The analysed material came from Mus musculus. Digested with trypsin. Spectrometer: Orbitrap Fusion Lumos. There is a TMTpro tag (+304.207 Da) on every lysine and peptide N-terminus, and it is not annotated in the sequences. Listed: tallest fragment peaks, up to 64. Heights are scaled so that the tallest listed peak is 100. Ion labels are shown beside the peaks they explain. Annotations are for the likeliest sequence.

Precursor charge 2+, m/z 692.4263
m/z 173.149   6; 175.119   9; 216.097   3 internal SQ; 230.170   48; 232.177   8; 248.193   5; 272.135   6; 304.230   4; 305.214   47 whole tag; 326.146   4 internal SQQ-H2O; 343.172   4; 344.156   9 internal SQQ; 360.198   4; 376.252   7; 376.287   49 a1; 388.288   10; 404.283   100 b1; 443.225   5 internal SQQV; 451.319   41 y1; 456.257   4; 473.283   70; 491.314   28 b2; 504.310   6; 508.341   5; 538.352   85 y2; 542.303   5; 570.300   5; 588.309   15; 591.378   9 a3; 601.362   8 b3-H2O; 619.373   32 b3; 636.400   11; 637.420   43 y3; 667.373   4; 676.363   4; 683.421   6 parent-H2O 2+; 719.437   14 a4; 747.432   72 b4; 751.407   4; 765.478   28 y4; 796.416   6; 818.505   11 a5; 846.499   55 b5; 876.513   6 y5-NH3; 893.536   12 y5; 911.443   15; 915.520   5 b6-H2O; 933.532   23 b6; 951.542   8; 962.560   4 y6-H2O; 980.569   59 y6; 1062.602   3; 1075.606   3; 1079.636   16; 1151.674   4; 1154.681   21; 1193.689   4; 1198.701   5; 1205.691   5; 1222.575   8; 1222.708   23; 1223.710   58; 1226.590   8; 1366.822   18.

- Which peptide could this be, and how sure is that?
  VSQQVSK
ID confidence: firm, 99%

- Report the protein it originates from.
  Nebulin (Neb, A0A571BF58), residues 158 to 164 (not unique: other genes encoding it, 1).

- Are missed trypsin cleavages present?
  It has none.

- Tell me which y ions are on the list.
  y1, y2, y3, y4, y5 and y6.

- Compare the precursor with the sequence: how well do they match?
  The computed m/z is 692.4262; the error is therefore +0.1 ppm.